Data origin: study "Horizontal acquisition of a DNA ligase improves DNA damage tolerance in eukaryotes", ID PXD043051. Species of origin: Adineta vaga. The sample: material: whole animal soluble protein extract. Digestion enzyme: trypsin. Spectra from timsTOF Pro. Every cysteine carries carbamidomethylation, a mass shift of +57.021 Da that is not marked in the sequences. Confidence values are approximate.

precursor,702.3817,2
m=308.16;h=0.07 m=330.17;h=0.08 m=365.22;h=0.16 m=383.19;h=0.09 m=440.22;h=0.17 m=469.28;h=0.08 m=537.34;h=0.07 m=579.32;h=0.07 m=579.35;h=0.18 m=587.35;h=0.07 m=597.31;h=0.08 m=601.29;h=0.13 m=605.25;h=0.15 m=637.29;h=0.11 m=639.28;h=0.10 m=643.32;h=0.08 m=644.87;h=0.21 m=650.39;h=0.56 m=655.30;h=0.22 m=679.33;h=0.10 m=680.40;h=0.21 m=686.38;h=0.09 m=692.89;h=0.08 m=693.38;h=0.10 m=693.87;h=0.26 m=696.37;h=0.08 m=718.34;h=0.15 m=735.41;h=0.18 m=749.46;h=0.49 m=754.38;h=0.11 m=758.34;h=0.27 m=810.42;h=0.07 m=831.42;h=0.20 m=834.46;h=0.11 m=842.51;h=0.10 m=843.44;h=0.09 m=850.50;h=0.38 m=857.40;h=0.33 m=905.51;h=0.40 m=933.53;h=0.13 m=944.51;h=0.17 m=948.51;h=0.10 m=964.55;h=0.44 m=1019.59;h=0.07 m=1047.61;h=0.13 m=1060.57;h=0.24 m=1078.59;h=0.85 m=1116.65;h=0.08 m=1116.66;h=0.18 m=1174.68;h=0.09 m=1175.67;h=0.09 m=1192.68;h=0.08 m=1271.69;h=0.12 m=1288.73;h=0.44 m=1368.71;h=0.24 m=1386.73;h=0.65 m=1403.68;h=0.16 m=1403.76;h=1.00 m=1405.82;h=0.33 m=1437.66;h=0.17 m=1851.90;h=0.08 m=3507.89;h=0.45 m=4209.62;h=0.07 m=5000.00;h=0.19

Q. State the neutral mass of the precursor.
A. Using (m/z − 1.00728) × 2, the mass is 1402.749 Da.

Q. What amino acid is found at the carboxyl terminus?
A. Lysine [K].

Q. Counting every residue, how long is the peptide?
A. 13 amino acid residues.

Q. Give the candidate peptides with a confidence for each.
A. DPINNTVATLFAK
Confidence in the match: very high, 99%

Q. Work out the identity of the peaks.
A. 1403.76 [precursor], 1078.59 [y(10)], 650.39 [y(6)], 749.46 [y(7)], 964.55 [y(9)], 1288.73 [y(12)], 850.50 [y(8)], 693.87 [precursor-NH3 2+], 1060.57 [y(10)-H2O], 655.30 [b(6)], 644.87 [y(12) 2+], 579.35 [y(5)], 440.22 [b(4)], 365.22 [y(3)], 1271.69 [y(12)-NH3], 754.38 [b(7)], 637.29 [b(6)-H2O], 693.38 [precursor-H2O 2+], 308.16 [b(3)-H2O]
Looks chimeric with: SLEMLILDEADR (2+), giving 330.17 [b(3)], 605.25 [y(5)], 718.34 [y(6)], 831.42 [y(7)], 944.51 [y(8)]